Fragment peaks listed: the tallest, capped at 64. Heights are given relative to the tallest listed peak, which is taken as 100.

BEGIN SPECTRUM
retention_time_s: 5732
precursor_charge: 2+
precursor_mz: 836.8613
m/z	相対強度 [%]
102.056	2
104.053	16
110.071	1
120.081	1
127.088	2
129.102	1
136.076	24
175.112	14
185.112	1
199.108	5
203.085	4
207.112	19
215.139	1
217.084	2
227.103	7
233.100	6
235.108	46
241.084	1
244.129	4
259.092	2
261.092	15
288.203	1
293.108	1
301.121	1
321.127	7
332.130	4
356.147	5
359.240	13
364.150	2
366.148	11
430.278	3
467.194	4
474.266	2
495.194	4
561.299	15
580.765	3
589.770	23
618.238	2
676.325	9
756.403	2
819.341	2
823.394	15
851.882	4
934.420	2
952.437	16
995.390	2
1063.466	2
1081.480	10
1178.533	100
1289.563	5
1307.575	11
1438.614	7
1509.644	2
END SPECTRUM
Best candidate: YAMEPEEFDSDALR [very strong]
Calculated mass: 1671.7087 Da; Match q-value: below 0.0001; Observed mass: 1671.708 Da; Order not fixed by the main ion series: L13-R14
Interpreted peaks: 1178.533 -> y10, 235.108 -> b2, 136.076 -> immonium Y, 589.770 -> y10^2, 207.112 -> a2, 104.053 -> immonium M, 952.437 -> y8, 561.299 -> y5, 823.394 -> y7, 261.092 -> int ME, 359.240 -> y3, 1307.575 -> y11, 366.148 -> b3, 1081.480 -> y9, 676.325 -> y6, 227.103 -> int EP, 1438.614 -> y12, 356.147 -> int EPE, 1289.563 -> y11-H2O, 199.108 -> int EP-CO, 203.085 -> int AM, 495.194 -> b4, 332.130 -> int AME, 467.194 -> a4, 580.765 -> y10-H2O^2, 102.056 -> immonium E, 259.092 -> int EE, 1063.466 -> y9-H2O, 474.266 -> y4, 934.420 -> y8-H2O, 618.238 -> int PEEFD, 1509.644 -> y13, 241.084 -> int EE-H2O, 120.081 -> immonium F, 288.203 -> y2

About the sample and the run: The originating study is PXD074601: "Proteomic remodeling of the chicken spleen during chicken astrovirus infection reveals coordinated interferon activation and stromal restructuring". The sample was obtained from Gallus gallus. Spleen homogenized in SDS buffer, FASP digestion with trypsin/LysC after TCEP reduction and MMTS alkylation; nanoAcquity UPLC RP-18 160 min gradient, Q Exactive, data-dependent top-12 MS/MS, label-free quantification. Recorded for this sample: strain: specific-pathogen-free White Leghorn; material: spleen; time: 4 days post-infection. For digestion, trypsin was used. Instrument for these spectra: Q Exactive.